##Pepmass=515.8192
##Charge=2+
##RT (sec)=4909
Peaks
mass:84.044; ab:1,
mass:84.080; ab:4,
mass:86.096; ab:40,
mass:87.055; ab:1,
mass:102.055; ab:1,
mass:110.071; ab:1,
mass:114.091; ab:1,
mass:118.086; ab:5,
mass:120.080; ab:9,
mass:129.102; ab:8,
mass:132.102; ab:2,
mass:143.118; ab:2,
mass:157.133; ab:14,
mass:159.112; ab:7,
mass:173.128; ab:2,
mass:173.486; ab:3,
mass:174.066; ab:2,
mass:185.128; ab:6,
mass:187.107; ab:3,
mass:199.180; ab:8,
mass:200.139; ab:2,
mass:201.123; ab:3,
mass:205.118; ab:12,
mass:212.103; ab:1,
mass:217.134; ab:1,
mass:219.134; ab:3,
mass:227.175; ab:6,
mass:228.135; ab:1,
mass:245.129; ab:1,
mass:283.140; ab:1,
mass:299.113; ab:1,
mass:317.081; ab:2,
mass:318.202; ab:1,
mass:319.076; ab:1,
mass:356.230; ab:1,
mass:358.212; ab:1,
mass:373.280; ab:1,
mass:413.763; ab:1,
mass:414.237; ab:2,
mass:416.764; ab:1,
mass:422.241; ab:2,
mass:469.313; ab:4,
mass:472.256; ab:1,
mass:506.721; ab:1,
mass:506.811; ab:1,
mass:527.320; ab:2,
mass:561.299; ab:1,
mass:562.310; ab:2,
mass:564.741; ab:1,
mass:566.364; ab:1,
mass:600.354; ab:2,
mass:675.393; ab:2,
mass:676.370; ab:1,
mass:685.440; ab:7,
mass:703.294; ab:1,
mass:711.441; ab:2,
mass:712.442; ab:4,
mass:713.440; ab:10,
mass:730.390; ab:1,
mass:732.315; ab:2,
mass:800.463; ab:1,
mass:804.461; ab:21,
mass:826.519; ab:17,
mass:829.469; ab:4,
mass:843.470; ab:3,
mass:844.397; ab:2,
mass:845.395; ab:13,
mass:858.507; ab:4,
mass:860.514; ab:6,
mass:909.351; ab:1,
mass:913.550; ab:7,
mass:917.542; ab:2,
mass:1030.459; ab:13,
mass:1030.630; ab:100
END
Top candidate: LLKNPFLSV, probability 99%
Formula: C50H83N11O12 | Monoisotopic mass: 1029.6223 Da | Error: +1.5 ppm | Matched intensity: 65% | Protein's organism: Homo sapiens | Observed mass: 1029.624 Da | Order not fixed by the main ion series: none
Matched peaks:
| m/z | ion |
|---|---|
| 84.080 | immonium K-NH3 |
| 86.096 | immonium L/I |
| 87.055 | immonium N |
| 118.086 | y1 |
| 120.080 | immonium F |
| 187.107 | y2-H2O |
| 199.180 | a2 |
| 205.118 | y2 |
| 227.175 | b2 |
| 318.202 | y3 |
| 356.230 | int LKN |
| 358.212 | int PFL |
| 413.763 | b7 2+ |
| 469.313 | b4 |
| 472.256 | int NPFL |
| 506.811 | precursor-H2O 2+ |
| 566.364 | b5 |
| 676.370 | y6 |
| 685.440 | a6 |
| 713.440 | b6 |
| 804.461 | y7 |
| 826.519 | b7 |
| 913.550 | b8 |
| 917.542 | y8 |
| 1030.630 | precursor |

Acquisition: Biological source: Homo sapiens. Conditions of this sample: run type: fraction series; strain: SK-N-MC expressing HLA-A*02:01; material: cells; health: Ewing sarcoma; treatment: untreated; extract: HLA class I peptides (bb7.2 immunoprecipitation); fraction: 4. The experiment did not involve protease digestion of the sample. Measured on Orbitrap Fusion.